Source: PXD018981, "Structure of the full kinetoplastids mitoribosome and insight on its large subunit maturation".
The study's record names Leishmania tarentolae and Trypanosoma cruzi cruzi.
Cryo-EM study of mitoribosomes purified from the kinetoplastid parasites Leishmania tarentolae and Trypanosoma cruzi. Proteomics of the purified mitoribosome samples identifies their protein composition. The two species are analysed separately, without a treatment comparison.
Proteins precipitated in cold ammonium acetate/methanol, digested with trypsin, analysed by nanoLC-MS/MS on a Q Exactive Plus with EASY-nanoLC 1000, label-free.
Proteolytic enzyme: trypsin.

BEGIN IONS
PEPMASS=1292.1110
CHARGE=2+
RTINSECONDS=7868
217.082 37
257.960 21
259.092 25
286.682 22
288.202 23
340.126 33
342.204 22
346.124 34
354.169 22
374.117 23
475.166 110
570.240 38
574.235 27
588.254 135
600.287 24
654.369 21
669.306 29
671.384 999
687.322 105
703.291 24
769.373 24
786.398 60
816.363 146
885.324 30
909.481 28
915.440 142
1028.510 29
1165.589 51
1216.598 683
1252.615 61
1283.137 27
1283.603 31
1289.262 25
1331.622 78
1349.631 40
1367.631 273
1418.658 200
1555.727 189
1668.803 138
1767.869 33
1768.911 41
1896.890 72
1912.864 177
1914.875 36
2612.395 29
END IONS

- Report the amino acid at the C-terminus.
  Arginine [R].

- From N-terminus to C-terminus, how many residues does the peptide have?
  23 residues.

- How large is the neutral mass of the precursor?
  2582.207 Da. Working: subtract the proton mass 1.00728 from the m/z, then multiply by 2.

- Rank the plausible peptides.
  TDEELVEVLHSDPGFEDPSAQLR
Confidence in the match: very high

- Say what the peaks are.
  {"217.08": "b2", "259.09": "EE internal", "288.20": "y2", "340.13": "HSD internal", "342.20": "ELV internal", "346.12": "b3", "475.17": "b4", "570.24": "b5-H2O", "588.25": "b5", "600.29": "y11-NH3++", "654.37": "y6-NH3", "669.31": "b6-H2O", "671.38": "y6", "687.32": "b6", "769.37": "y7-NH3", "786.40": "y7", "816.36": "b7", "915.44": "b8", "1028.51": "b9", "1165.59": "b10", "1216.60": "y11", "1252.62": "b11", "1283.60": "parent-NH3++", "1331.62": "y12", "1349.63": "b12-H2O", "1367.63": "b12", "1418.66": "y13", "1555.73": "y14", "1668.80": "b15", "1767.87": "y16", "1896.89": "y17", "1912.86": "b17"}

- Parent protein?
  Enoyl-CoA hydratase/isomerase domain-containing protein (LtaPh_3633800, A0A640KUU3, Leishmania tarentolae), residues 736 to 758.